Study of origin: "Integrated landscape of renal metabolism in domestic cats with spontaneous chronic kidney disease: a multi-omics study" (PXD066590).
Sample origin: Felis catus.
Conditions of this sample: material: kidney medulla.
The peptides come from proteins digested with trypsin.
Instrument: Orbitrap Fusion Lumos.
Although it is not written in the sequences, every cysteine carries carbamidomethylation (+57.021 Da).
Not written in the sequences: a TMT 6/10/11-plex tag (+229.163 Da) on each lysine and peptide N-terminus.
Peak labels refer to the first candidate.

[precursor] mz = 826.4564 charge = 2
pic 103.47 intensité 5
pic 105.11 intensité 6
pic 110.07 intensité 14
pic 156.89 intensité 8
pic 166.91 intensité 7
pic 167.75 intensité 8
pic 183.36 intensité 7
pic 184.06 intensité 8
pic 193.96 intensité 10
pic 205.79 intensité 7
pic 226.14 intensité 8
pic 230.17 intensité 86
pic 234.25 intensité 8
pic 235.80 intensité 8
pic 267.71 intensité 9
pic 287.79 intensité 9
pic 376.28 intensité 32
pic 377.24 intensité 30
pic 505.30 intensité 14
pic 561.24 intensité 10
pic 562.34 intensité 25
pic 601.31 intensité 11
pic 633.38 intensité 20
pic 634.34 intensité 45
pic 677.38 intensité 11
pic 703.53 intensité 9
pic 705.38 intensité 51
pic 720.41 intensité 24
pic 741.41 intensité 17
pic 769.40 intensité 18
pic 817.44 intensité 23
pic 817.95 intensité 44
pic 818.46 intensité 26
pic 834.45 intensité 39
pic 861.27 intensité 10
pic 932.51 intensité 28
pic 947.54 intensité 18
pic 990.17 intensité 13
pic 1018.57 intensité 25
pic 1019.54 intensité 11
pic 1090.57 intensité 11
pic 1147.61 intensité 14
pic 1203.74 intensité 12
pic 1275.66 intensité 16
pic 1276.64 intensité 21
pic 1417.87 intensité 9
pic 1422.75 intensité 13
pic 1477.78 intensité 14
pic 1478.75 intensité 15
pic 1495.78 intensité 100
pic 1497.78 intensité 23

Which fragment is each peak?
m/z 230.17: tag ion
m/z 376.28: y1
m/z 377.24: b1
m/z 505.30: b2
m/z 562.34: y3
m/z 633.38: y4
m/z 634.34: b3
m/z 677.38: a4
m/z 705.38: b4
m/z 720.41: y5
m/z 817.44: p-H2O++
m/z 817.95: p-NH3++
m/z 818.46: b5
m/z 834.45: y6
m/z 932.51: b6
m/z 947.54: y7
m/z 1018.57: y8
m/z 1019.54: b7
m/z 1090.57: b8
m/z 1147.61: b9
m/z 1275.66: y10
m/z 1276.64: b10

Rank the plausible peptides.
1. FQEALNSAGEK (99%)

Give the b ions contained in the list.
b1, b2, b3, b4, b5, b6, b7, b8, b9 and b10.

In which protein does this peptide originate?
Thioredoxin domain-containing protein (A0ABI7Z5B6), residues 7 to 17.

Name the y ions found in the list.
y1, y3, y4, y5, y6, y7, y8 and y10.

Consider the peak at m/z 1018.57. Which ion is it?
Peak at m/z 1018.57, assigned y8: the last 8 residues (ALNSAGEK), charge 1+.